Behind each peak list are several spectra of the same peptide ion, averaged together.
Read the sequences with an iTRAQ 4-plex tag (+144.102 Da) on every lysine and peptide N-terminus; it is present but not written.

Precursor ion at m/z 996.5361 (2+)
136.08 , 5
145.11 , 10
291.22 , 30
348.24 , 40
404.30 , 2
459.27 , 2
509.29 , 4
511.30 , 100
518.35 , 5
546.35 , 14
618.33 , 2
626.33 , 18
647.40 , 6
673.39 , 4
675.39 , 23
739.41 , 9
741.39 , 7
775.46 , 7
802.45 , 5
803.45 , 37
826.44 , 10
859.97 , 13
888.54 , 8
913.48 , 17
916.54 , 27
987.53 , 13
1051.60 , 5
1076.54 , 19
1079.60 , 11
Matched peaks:
  136.08 immonium Y
  145.11 cleaved tag
  291.22 y1
  348.24 y2
  511.30 y3
  518.35 a2
  546.35 b2
  618.33 b8-H2O(2+)
  626.33 y4
  647.40 a3
  675.39 b3
  739.41 y5
  741.39 b10(2+)
  775.46 a4
  803.45 b4
  826.44 y6
  859.97 y12(2+)
  888.54 a5
  913.48 y7
  916.54 b5
  987.53 p-H2O(2+)
  1051.60 a6
  1076.54 y8
  1079.60 b6
Best hit: EKEQIYSSLDYGK, 99%
Chemical formula: C81[13C]9H142N19[15N]3O28
Monoisotopic mass: 1991.0577 Da
Backbone bonds with an ion: 12 of 12
Order not shown by the fragments: none

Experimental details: The biological source of the sample is Plasmodium falciparum. Acquired with HCD fragmentation.